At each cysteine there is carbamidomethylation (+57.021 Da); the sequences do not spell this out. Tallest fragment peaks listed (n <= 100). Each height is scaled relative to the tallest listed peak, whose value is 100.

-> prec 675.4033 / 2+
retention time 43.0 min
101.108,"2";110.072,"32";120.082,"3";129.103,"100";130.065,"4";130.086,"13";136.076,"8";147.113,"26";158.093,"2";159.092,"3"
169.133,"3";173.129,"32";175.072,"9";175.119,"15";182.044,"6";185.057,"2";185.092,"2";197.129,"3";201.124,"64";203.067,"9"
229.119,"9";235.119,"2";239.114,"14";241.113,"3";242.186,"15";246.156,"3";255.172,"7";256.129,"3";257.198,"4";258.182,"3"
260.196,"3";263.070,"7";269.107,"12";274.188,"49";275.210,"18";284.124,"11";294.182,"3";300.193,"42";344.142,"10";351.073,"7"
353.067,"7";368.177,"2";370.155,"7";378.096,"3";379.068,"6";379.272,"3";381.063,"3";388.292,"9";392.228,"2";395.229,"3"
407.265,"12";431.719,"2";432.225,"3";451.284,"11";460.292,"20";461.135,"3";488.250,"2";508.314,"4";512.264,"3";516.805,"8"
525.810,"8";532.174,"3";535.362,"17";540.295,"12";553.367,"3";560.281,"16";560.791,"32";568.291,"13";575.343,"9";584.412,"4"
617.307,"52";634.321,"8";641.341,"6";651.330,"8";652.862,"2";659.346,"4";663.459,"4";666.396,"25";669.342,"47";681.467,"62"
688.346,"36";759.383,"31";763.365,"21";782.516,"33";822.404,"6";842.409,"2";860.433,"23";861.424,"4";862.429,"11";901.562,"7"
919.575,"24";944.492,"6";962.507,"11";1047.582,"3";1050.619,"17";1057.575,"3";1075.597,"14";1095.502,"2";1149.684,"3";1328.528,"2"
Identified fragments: 147.113 y1, 275.210 y2, 388.292 y3, 584.412 y5, 681.467 y6, 782.516 y7, 919.575 y8, 460.292 y8^2, 1050.619 y9, 525.810 y9^2, 1149.684 y10, 575.343 y10^2, 201.124 b2, 300.193 b3, 568.291 b5, 669.342 b6, 432.225 b8^2, 962.507 b9, 1075.597 b10, 129.103 y1-H2O, 130.086 y1-NH3, 257.198 y2-H2O, 258.182 y2-NH3, 901.562 y8-H2O, 451.284 y8-H2O^2, 516.805 y9-H2O^2, 651.330 b6-H2O, 1057.575 b10-H2O, 173.129 a2, 540.295 a5, 641.341 a6, 666.396 parent-H2O^2, 169.133 int PV-CO, 197.129 int PV, 239.114 int HT, 241.113 int MH-CO, 242.186 int LK, 269.107 int MH, 294.182 int PPV, 368.177 int VMH, 370.155 int MHT, 395.229 int TPPV, 407.265 int PPVL, 535.362 int PPVLK, 101.108 imm. K, 110.072 imm. H
Hits:
#1 SLVMHTPPVLKK [secure]
Mods: none
Calculated mass: 1348.7901 Da
Mass error: +1.5 ppm
Protein's organism: Homo sapiens
Neutral mass: 1348.792 Da
Probably mixed in: IDDM[Oxidation]TAAPMDVR/2 at m/z 675.81, with 175.119 y1, 229.119 b2, 274.188 y2, 617.307 y5, 688.346 y6, 759.383 y7, 860.433 y8

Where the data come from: Taxon: Homo sapiens. Sample details: treatment: SP1 motif DNA; method: label-free; digestion: trypsin and LysC. Protease for the digest: trypsin. Fragmentation technique: HCD.